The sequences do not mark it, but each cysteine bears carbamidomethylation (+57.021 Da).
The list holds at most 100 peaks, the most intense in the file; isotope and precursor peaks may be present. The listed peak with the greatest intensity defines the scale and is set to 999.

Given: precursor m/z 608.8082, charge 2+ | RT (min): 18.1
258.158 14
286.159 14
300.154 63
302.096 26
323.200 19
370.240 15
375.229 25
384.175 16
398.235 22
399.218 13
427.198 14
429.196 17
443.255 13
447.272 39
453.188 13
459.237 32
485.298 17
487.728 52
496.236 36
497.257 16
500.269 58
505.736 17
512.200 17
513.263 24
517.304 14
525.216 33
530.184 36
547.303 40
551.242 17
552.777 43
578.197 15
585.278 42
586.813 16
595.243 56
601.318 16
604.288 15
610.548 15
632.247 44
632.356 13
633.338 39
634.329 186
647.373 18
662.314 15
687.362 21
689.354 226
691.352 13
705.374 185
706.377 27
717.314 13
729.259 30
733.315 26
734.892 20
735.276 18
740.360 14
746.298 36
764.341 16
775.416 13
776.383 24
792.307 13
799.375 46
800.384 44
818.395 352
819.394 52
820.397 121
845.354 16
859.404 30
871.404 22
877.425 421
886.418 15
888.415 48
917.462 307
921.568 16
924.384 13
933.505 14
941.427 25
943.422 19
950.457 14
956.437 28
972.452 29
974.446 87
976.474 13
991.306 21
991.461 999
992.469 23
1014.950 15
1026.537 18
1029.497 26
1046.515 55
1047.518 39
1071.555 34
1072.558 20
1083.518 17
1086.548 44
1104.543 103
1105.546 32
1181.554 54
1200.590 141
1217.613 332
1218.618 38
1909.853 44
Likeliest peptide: GLEVEGDAAVTR
Chance of being right: 99%
Molecular formula: C50H85N15O20
Precursor mass error: -6.3 ppm
Matched intensity: 22%
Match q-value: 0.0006
Protein's organism: Periconia digitata
Observed mass: 1215.602 Da
Assignments:
258.158,y_2-H2O
300.154,b_3
302.096,int EGD
375.229,y_3
399.218,b_4
459.237,y_9++
517.304,y_5
585.278,b_6
689.354,y_7
818.395,y_8
819.394,y_8 isotope
917.462,y_9
1029.497,y_10-NH3
1046.515,y_10
1047.518,y_10 isotope

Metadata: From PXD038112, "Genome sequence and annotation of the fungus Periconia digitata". The sample material stems from Periconia digitata. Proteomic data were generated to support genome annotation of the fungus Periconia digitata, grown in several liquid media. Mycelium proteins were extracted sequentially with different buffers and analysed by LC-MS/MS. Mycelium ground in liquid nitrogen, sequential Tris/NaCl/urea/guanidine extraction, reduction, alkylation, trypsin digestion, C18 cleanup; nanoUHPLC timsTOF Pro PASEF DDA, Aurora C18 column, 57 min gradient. Experimental condition: strain: Y3 (CNCM I-4278); material: mycelium. Cleaved with trypsin. Spectrometer: timsTOF Pro.